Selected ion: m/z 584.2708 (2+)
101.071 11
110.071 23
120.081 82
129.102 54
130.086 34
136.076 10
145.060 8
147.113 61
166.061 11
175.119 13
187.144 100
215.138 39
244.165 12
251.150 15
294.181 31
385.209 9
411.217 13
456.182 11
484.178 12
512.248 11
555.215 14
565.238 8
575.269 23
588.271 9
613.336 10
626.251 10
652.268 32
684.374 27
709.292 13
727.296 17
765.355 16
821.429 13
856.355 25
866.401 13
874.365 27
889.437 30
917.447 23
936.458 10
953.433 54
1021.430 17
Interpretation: GSSDHAATFFK [90%]
PTMs: none
Elemental formula: C52H74N14O17
Share of listed intensity explained: 57%
Cleavages seen: 9 of 10
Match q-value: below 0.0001
Neutral mass: 1166.527 Da
What each peak is: immonium H 110.071; immonium F 120.081; y1-H2O 129.102; y1-NH3 130.086; b2 145.060; y1 147.113; y2 294.181; y7++ 411.217; a5 456.182; b5 484.178; y9++ 512.248; b6 555.215; precursor-H2O++ 575.269; y5 613.336; b7 626.251; y6 684.374; b8-H2O 709.292; b8 727.296; y7 821.429; b9-H2O 856.355; b9 874.365; y8 936.458; b10 1021.430
Likely also present: TLSTISNEM(ox)R [z=2] - y1 175.119; b2 215.138; y4 565.238; y5 652.268; y6 765.355; y7 866.401; y8 953.433

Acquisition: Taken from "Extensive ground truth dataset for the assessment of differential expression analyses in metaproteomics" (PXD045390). Protein digestion was performed with trypsin. The fragmentation method was HCD, and the measurements were made on Orbitrap Exploris 480.